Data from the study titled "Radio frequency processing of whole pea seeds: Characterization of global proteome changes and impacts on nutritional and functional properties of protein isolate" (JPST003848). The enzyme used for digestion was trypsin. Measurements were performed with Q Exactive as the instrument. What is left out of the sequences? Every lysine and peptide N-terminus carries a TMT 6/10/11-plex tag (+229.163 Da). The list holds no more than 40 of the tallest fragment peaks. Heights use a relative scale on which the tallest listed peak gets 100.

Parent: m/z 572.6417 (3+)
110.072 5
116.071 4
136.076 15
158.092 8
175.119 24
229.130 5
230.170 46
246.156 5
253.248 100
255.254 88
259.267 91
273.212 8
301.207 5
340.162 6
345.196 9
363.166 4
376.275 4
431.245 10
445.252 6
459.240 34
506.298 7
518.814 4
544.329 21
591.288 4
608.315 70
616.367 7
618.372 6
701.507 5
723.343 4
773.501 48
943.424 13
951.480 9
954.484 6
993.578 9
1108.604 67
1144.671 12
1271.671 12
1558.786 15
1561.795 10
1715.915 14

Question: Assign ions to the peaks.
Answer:
608.315: y5
1108.604: b6
230.170: cleaved tag
175.119: y1
136.076: imm Y
1715.915: parent
943.424: y8
1271.671: b7
993.578: b5
158.092: y1-NH3
273.212: a1
445.252: y4
301.207: b1
229.130: y2-NH3
246.156: y2
723.343: y6
363.166: int(YAQ)
591.288: y5-NH3

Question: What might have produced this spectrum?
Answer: AKDYGN(+0.98)YAQAR (confidence 99%)

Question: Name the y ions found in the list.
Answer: y1, y2, y4, y5, y6 and y8.

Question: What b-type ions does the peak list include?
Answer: b1, b5, b6 and b7.

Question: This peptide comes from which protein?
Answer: Oleosin (KIW84_050867, A0A9D4WKG4, Pisum sativum), residues 139 to 149.